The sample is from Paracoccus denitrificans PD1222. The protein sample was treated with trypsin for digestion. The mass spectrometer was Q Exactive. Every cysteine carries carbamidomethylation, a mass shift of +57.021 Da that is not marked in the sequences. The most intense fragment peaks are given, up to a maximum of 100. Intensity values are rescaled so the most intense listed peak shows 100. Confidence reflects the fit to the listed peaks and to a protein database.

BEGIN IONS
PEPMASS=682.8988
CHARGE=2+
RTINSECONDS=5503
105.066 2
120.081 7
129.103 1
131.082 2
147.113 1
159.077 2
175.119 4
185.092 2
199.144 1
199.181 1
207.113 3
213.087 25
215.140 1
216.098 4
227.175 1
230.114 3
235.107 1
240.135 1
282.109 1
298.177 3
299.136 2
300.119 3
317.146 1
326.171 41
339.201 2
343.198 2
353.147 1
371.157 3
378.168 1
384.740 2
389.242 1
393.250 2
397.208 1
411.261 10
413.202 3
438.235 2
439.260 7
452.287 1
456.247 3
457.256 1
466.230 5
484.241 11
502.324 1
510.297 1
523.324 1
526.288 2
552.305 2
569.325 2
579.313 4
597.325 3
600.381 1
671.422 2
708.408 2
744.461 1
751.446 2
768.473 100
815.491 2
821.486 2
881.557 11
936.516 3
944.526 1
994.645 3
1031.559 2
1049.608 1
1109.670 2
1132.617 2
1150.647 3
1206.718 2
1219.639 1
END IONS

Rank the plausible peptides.
ASPDLIPAAVLAAR [99%]

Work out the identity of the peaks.
* 131.082 = a2
* 159.077 = b2
* 175.119 = y1
* 185.092 = int SP
* 199.181 = int LI-CO
* 213.087 = int PD
* 227.175 = int LI
* 240.135 = int PAA
* 282.109 = int SPD-H2O
* 300.119 = int SPD
* 326.171 = int PDL
* 339.201 = int PAAV
* 353.147 = b4-H2O
* 371.157 = b4
* 384.740 = y8++
* 413.202 = int SPDL
* 452.287 = int PAAVL
* 456.247 = a5
* 466.230 = b5-H2O
* 484.241 = b5
* 523.324 = int PAAVLA
* 579.313 = b6-H2O
* 597.325 = b6
* 600.381 = y6
* 671.422 = y7
* 751.446 = y8-NH3
* 768.473 = y8
* 881.557 = y9
* 994.645 = y10
* 1109.670 = y11
* 1206.718 = y12
Likely also present: SQTLDLTFALTR/2 at m/z 683.37, with b2 216.098, b3 317.146, y6 708.408, y7 821.486, y8 936.516, y10 1150.647